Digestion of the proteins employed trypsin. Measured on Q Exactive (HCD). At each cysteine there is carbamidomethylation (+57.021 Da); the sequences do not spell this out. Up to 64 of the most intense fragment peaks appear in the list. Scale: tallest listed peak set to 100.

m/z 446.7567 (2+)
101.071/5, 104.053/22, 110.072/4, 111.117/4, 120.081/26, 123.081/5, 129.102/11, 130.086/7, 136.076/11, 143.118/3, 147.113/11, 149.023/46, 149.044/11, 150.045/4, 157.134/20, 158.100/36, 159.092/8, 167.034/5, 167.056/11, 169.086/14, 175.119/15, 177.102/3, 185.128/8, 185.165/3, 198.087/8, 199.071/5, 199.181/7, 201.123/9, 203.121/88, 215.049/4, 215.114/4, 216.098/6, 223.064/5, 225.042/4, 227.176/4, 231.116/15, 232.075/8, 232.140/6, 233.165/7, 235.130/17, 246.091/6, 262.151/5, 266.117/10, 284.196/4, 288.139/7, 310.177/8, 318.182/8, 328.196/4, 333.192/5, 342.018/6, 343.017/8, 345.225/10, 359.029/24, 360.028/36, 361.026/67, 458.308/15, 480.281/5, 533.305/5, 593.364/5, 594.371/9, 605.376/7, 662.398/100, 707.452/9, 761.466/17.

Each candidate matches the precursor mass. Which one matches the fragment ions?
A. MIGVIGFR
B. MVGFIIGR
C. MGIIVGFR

It's B: MVGFIIGR. b and y ions that find a matching peak: 2 for A, 9 for B and 2 for C.

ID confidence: very strong
Peaks accounted for:
Imm-M 104.053
Imm-F 120.081
y1 175.119
a2 203.121
y2-NH3 215.114
b2 231.116
y2 232.140
int(IIG) 284.196
b3 288.139
int(GFI) 318.182
y3-NH3 328.196
y3 345.225
y4 458.308
y5 605.376
y6 662.398
y7 761.466